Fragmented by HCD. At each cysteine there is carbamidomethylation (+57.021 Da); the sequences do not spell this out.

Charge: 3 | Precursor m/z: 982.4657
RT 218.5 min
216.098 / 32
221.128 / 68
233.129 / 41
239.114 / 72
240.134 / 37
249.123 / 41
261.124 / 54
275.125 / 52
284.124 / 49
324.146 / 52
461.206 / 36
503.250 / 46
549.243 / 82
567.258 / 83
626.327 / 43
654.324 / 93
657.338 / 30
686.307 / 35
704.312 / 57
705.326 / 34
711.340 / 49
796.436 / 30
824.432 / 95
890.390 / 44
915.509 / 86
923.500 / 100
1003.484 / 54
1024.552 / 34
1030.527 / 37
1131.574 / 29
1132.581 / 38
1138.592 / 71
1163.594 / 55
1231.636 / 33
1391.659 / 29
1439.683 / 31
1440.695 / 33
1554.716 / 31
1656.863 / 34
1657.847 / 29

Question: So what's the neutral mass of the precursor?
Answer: By the relation M = (m/z − 1.00728) × 3, M is 2944.375 Da.

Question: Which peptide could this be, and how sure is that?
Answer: YPIEHGIITNWDDMEKIWHHTFY
Probability: 99%

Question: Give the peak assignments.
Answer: 216.098 TN internal | 221.128 TF-CO internal | 233.129 a2 | 239.114 HT internal | 249.123 TF internal | 261.124 b2 | 275.125 y4-H2O 2+ | 324.146 WH internal | 461.206 WHH internal | 503.250 b4 | 549.243 y4-H2O | 567.258 y4 | 654.324 b11-NH3 2+ | 686.307 y5-H2O | 704.312 y5 | 711.340 b12-H2O 2+ | 890.390 y6 | 923.500 b8 | 1003.484 y7 | 1024.552 b9 | 1131.574 y8 | 1132.581 y8 isotope | 1138.592 b10 | 1391.659 y10 | 1439.683 b12 | 1440.695 b12 isotope | 1554.716 b13

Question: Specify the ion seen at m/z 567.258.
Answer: m/z 567.258 = y4; the last 4 residues (HTFY), charge 1+.

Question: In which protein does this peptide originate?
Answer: Actin, alpha skeletal muscle (ACTA1, P68133), residues 71 to 93 (not unique: other genes encoding it, 1).

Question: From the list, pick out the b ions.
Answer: b2, b4, b8, b9, b10, b12 and b13.